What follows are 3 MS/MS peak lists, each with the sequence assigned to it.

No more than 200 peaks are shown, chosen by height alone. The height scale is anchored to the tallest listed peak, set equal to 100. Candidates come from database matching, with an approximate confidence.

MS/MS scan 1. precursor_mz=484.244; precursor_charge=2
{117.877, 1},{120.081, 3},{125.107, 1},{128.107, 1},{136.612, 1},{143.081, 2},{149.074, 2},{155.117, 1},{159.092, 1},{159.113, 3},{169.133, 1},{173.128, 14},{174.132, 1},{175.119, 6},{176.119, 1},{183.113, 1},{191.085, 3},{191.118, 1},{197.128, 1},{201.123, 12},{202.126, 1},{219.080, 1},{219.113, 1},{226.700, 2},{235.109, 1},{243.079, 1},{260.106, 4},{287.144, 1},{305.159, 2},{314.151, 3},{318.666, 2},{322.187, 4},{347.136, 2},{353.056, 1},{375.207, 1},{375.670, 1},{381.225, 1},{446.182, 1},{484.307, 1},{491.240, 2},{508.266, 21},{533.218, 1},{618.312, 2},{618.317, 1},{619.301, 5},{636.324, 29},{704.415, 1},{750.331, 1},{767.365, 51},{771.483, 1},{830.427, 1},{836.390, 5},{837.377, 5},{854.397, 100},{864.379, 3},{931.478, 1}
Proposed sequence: ISMQWFR
Posterior probability: 99%
Ions assigned: 120.08 [imm F], 159.09 [imm W], 173.13 [a2], 174.13 [a2 iso1], 175.12 [y1], 183.11 [b2-H2O], 191.09 [int SM-CO], 201.12 [b2], 202.13 [b2 iso1], 219.08 [int SM], 260.11 [int MQ], 305.16 [y2-NH3], 314.15 [b3-H2O], 318.67 [y4 2+], 322.19 [y2], 347.14 [int SMQ], 375.67 [y5-NH3 2+], 446.18 [int MQW], 491.24 [y3-NH3], 508.27 [y3], 533.22 [int SMQW], 618.31 [y4-H2O], 619.30 [y4-NH3], 636.32 [y4], 767.37 [y5], 836.39 [y6-H2O], 837.38 [y6-NH3], 854.40 [y6]

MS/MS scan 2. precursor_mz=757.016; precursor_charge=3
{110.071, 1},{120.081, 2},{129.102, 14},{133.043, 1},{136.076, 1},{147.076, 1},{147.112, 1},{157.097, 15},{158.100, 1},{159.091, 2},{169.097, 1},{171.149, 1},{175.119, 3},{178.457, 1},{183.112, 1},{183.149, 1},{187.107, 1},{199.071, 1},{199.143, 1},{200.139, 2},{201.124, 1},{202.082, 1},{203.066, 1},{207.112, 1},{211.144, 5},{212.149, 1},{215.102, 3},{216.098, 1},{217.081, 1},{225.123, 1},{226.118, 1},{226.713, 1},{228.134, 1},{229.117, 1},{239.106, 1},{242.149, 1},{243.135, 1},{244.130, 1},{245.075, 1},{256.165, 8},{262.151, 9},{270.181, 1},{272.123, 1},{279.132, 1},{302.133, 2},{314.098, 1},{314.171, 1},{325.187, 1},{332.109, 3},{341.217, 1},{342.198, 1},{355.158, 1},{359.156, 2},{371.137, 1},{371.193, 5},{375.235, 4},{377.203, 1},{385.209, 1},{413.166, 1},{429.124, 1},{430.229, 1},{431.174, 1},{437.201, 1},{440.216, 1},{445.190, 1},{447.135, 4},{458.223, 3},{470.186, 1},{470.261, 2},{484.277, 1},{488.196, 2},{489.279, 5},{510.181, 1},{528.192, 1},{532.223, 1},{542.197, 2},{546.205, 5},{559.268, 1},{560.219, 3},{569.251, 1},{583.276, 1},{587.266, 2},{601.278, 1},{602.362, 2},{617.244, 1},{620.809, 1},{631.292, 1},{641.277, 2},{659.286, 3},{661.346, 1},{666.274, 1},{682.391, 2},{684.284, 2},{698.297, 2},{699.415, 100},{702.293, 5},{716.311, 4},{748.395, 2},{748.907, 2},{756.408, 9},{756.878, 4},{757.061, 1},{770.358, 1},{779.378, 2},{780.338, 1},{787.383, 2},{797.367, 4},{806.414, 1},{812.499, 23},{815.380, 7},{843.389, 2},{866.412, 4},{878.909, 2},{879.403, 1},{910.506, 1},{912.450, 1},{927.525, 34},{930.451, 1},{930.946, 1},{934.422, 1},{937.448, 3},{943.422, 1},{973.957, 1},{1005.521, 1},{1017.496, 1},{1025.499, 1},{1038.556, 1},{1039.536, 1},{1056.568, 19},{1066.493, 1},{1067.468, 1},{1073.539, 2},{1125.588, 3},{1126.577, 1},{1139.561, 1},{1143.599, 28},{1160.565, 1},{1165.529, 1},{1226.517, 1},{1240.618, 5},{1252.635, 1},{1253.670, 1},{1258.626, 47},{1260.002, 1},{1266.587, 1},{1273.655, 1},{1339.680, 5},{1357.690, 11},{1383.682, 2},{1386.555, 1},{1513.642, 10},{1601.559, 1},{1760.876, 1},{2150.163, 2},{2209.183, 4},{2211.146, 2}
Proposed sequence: NLLEVVSQC(+57.02)C(+57.02)EASSSDITEK
Posterior probability: 90%
Ions assigned: 129.10 [y1-H2O], 133.04 [imm C(cam)], 147.11 [y1], 200.14 [a2], 228.13 [b2], 341.22 [b3], 377.20 [y3], 470.26 [b4], 779.38 [y7], 866.41 [y8], 937.45 [y9], 1066.49 [y10], 1226.52 [y11], 1386.56 [y12]

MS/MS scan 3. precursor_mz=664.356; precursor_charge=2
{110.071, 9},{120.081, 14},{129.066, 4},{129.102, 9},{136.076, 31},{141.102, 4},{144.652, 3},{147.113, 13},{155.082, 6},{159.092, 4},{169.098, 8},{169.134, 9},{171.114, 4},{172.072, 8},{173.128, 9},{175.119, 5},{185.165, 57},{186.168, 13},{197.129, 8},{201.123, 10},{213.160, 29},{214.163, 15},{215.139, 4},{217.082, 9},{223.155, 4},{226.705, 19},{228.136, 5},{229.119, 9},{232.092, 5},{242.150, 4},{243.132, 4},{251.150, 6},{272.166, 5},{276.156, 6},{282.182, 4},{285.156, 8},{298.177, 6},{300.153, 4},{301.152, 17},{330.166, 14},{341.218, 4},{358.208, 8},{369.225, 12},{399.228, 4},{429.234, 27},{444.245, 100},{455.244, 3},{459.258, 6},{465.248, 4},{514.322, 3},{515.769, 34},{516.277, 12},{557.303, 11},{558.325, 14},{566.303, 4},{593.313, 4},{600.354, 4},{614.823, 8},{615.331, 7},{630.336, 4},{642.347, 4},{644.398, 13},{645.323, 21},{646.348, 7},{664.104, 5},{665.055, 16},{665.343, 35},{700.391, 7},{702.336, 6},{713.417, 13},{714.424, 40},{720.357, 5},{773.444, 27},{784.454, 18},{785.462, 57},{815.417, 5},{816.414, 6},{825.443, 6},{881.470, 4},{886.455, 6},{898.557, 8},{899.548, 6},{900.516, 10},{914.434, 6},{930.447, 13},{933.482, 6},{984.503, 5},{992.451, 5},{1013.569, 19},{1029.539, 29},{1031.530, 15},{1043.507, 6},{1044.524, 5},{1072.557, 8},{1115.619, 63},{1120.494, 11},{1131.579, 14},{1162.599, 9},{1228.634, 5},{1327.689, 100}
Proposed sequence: VPTPC(+57.02)EALATLR
Posterior probability: 90%
Ions assigned: 169.13 [a2], 175.12 [y1], 197.13 [b2], 298.18 [b3], 515.77 [y9 2+], 566.30 [y10 2+], 614.82 [y11 2+], 615.33 [y11 2+ iso1], 644.40 [y6], 773.44 [y7], 933.48 [y8], 1131.58 [y10], 1228.63 [y11]

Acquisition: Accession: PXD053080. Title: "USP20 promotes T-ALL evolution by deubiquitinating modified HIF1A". Source organism: Homo sapiens. Cleavage enzyme: trypsin. Tandem mass spectra were obtained on Orbitrap Exploris 480. Peaks come from MaxQuant's processed lists, in which most multiply charged fragments are given as 1+.